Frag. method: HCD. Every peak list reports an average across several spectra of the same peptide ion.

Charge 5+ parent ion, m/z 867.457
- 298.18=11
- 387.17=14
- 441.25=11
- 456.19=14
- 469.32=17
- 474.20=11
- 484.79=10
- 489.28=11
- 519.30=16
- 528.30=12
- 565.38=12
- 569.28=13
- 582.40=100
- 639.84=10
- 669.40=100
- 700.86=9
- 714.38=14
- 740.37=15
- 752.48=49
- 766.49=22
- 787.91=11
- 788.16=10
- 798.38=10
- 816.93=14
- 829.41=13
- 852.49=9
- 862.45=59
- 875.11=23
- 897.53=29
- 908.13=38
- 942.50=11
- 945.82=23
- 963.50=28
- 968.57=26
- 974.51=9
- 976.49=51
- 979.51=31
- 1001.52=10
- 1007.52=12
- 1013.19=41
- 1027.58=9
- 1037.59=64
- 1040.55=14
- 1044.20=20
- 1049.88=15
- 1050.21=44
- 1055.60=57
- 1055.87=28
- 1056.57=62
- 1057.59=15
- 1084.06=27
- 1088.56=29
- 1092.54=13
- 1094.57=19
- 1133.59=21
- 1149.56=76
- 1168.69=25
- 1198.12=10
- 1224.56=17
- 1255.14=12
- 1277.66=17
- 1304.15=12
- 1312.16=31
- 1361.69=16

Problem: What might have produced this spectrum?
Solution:
#1 KLNLIPSMASIQTTLVNNEVSKPLFDMAKGETPFEINSR, 99%

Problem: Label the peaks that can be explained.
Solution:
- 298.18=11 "internal IPS"
- 387.17=14 "internal PSMA"
- 441.25=11 "internal LVNN"
- 456.19=14 "none"
- 469.32=17 "b4"
- 474.20=11 "internal PSMAS"
- 484.79=10 "b9++"
- 489.28=11 "y4"
- 519.30=16 "b10-H2O++"
- 528.30=12 "b10++"
- 565.38=12 "b5-NH3"
- 569.28=13 "none"
- 582.40=100 "b5"
- 639.84=10 "none"
- 669.40=100 "none"
- 700.86=9 "none"
- 714.38=14 "none"
- 740.37=15 "y13++"
- 752.48=49 "none"
- 766.49=22 "b7"
- 787.91=11 "none"
- 788.16=10 "none"
- 798.38=10 "none"
- 816.93=14 "none"
- 829.41=13 "none"
- 852.49=9 "none"
- 862.45=59 "y7"
- 875.11=23 "y23+++"
- 897.53=29 "b8"
- 908.13=38 "y24+++"
- 942.50=11 "none"
- 945.82=23 "y25+++"
- 963.50=28 "y8"
- 968.57=26 "b9"
- 974.51=9 "none"
- 976.49=51 "y17++"
- 979.51=31 "y26+++"
- 1001.52=10 "none"
- 1007.52=12 "none"
- 1013.19=41 "y27+++"
- 1027.58=9 "none"
- 1037.59=64 "b10-H2O"
- 1040.55=14 "y18++"
- 1044.20=20 "none"
- 1049.88=15 "none"
- 1050.21=44 "none"
- 1055.60=57 "b10"
- 1055.87=28 "y28+++"
- 1056.57=62 "none"
- 1057.59=15 "none"
- 1084.06=27 "y19++"
- 1088.56=29 "none"
- 1092.54=13 "y9"
- 1094.57=19 "none"
- 1133.59=21 "y20++"
- 1149.56=76 "y10"
- 1168.69=25 "b11"
- 1198.12=10 "y21++"
- 1224.56=17 "none"
- 1255.14=12 "y22++"
- 1277.66=17 "y11"
- 1304.15=12 "none"
- 1312.16=31 "y23++"
- 1361.69=16 "y24++"